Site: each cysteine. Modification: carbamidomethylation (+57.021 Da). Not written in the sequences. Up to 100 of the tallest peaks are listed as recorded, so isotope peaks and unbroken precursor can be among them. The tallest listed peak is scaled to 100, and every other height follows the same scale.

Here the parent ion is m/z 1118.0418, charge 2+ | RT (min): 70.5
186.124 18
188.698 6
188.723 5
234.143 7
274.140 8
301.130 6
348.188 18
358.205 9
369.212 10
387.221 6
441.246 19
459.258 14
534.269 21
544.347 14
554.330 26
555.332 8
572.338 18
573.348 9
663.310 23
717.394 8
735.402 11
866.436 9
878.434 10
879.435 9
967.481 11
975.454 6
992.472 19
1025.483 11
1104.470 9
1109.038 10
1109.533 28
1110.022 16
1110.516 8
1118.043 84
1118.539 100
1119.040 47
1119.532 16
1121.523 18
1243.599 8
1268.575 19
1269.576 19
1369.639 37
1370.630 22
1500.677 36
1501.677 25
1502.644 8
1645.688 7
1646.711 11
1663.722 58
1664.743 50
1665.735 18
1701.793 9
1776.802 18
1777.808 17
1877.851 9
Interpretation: GKTATIYMTFENSKEWNSK
Assignment confidence: high
Mods: none
Molecular formula: C99H151N25O32S
Mass error: +0.6 ppm
Intensity explained: 87%
Backbone bonds with an ion: 14 of 18
From protein: Spore coat protein GerQ (BATR1942_16855, A0ABM5M289)
Taxon: Bacillus atrophaeus
Ions assigned: [(234.14, "y(2)"), (348.19, "y(3)"), (534.27, "y(4)"), (663.31, "y(5)"), (878.43, "y(7)"), (992.47, "y(8)"), (1121.52, "y(9)"), (1268.58, "y(10)"), (1369.64, "y(11)"), (1500.68, "y(12)"), (1663.72, "y(13)"), (1776.80, "y(14)"), (1877.85, "y(15)"), (1025.48, "y(17)(2+)"), (186.12, "b(2)"), (358.21, "b(4)"), (459.26, "b(5)"), (572.34, "b(6)"), (735.40, "b(7)"), (866.44, "b(8)"), (967.48, "b(9)"), (1243.60, "b(11)"), (1701.79, "b(15)"), (975.45, "y(8)-NH3"), (1104.47, "y(9)-NH3"), (1646.71, "y(13)-NH3"), (441.25, "b(5)-H2O"), (554.33, "b(6)-H2O"), (717.39, "b(7)-H2O"), (544.35, "a(6)"), (1109.04, "parent-H2O(2+)"), (1109.53, "parent-NH3(2+)"), (1118.04, "parent(2+)"), (274.14, "TAT internal"), (301.13, "WN internal"), (387.22, "TATI internal"), (555.33, "b(6)-H2O 13C"), (879.44, "y(7) 13C"), (1118.54, "parent(2+) 13C"), (1119.04, "parent(2+) 13C2"), (1119.53, "parent(2+) 13C3"), (1269.58, "y(10) 13C"), (1370.63, "y(11) 13C"), (1501.68, "y(12) 13C"), (1777.81, "y(14) 13C")]

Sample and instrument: Organism of origin: Bacillus atrophaeus ATCC 9372. Sample details: strain: ATCC 9372; material: spores; extract: SDS-PAGE single band, trypsin digest. Proteolysis was carried out with trypsin. Spectrometer: Q Exactive HF.